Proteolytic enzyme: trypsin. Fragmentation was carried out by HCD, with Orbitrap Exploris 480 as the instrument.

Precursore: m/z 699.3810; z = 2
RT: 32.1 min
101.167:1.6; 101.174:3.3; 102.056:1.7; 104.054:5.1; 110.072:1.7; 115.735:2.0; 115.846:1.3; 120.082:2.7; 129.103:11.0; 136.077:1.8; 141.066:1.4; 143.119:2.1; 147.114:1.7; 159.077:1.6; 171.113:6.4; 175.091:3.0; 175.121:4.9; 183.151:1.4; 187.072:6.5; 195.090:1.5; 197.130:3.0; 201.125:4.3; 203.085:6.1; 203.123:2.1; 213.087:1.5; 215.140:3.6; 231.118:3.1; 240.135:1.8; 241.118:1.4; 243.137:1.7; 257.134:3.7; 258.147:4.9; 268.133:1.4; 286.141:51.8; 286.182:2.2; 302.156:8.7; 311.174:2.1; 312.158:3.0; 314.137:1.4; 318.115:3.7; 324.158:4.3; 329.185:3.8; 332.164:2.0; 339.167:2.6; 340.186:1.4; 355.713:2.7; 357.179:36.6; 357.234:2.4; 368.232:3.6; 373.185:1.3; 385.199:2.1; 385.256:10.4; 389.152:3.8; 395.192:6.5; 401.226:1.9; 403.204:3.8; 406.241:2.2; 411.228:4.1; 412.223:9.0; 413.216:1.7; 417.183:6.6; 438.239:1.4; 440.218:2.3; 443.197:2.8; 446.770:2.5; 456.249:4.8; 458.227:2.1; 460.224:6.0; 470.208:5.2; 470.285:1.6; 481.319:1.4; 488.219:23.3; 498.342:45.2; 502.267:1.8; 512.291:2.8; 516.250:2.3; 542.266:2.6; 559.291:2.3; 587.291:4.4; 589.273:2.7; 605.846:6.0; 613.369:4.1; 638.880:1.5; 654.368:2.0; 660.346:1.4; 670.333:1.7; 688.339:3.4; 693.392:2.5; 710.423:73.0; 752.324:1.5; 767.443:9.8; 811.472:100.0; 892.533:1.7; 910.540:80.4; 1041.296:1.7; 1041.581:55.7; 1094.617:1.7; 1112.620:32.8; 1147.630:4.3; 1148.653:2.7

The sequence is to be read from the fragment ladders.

Taking the precursor at m/z 699.3810 with its charge of 2+, we get a neutral mass of 1396.747 Da.

Start at 19.018 (water plus a proton) and follow the y series from the C-terminus:
y1 175.121: +156.103 = R
y3 385.256: +210.135 = a gap, perhaps L/I + P
y4 498.342: +113.086 = L/I
y5 613.369: +115.027 = D
y6 710.423: +97.054 = P
y7 811.472: +101.049 = T
y8 910.540: +99.068 = V
y9 1041.581: +131.041 = M
y10 1112.620: +71.039 = A
MH+ - last y ion: 285.13 = a gap, perhaps E + R, or V + W

Beginning at a proton (1.007), read the b ions from the N-terminus:
b ion 187.072: +186.065 = a gap, perhaps W, or A + D, or E + G
b ion 286.141: +99.069 = V
b ion 357.179: +71.038 = A
b ion 488.219: +131.040 = M
b ion 587.291: +99.072 = V
b ion 688.339: +101.048 = T

Putting the steps together: [186.065 Da]VAMVTPDL[210.135 Da]R. This is not a full sequence. I and L are not distinguished.

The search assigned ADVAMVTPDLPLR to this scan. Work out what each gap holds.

The gap of 186.065 is AD, calculated 186.064.
The gap of 210.135 is PL, calculated 210.137.
Its calculated mass is 1396.738 Da, and the precursor gives 1396.747.

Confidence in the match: secure
Assignments: immonium M 104.054, internal-VA-CO 143.119, a2 159.077, internal-VA 171.113, internal-AM-CO 175.091, y1 175.121, b2 187.072, internal-VT 201.125, internal-AM 203.085, internal-MV-CO 203.123, internal-PD 213.087, internal-MV 231.118, a3 258.147, b3-H2O 268.133, b3 286.141, internal-VAM 302.156, internal-TPD 314.137, a4 329.185, internal-MVT 332.164, b4-H2O 339.167, y6++ 355.713, b4 357.179, y3-NH3 368.232, y3 385.256, internal-VAMV 401.226, internal-AMVT 403.204, y7++ 406.241, internal-DVAM 417.183, y8-H2O++ 446.770, a5 460.224, b5-H2O 470.208, y4-NH3 481.319, b5 488.219, y4 498.342, y9-H2O++ 512.291, a6 559.291, b6 587.291, y5 613.369, a7 660.346, b7 688.339, y6-NH3 693.392, y6 710.423, y7 811.472, y8-H2O 892.533, y8 910.540, y9 1041.581, y10-H2O 1094.617, y10 1112.620